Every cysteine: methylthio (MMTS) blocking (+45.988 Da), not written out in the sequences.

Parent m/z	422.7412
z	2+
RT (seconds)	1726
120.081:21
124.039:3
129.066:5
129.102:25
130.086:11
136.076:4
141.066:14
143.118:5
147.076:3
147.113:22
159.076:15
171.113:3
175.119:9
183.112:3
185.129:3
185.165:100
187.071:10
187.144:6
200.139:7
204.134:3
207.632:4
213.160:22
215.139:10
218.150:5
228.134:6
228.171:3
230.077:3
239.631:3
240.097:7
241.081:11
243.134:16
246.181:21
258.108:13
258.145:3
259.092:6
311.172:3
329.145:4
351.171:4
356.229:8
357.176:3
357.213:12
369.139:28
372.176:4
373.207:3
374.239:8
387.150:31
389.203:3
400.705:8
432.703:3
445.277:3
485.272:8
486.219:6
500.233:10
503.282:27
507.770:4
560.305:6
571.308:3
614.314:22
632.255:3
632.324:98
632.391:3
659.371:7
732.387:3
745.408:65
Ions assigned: 147.11 is y1 | 246.18 is y2 | 374.24 is y3 | 503.28 is y4 | 632.32 is y5 | 745.41 is y6 | 373.21 is y6++ | 213.16 is b2 | 129.10 is y1-H2O | 130.09 is y1-NH3 | 228.17 is y2-H2O | 356.23 is y3-H2O | 357.21 is y3-NH3 | 485.27 is y4-H2O | 614.31 is y5-H2O | 185.17 is a2 | 200.14 is QV-CO internal | 215.14 is LE-CO internal | 228.13 is QV internal | 240.10 is EQ-H2O internal | 241.08 is EE-H2O internal | 243.13 is LE internal | 258.11 is EQ internal | 259.09 is EE internal | 357.18 is EQV internal | 369.14 is EEQ-H2O internal | 372.18 is LEE internal | 387.15 is EEQ internal | 486.22 is EEQV internal | 500.23 is LEEQ internal
Proposed peptide: VLEEQVK, 99%
Modifications: none; Chemical formula: C37H65N9O13; Matched intensity: 77%; Bond coverage: 6 of 6; Protein match: Phospholipid-transporting ATPase (AXG93_2278s1440, A0A176WGP7); Location: 758-764; Protein's organism: Marchantia polymorpha

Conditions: The material is from Marchantia polymorpha. Digestion enzyme: trypsin. For these measurements the instrument was Orbitrap Exploris 480 and fragmentation was done by HCD.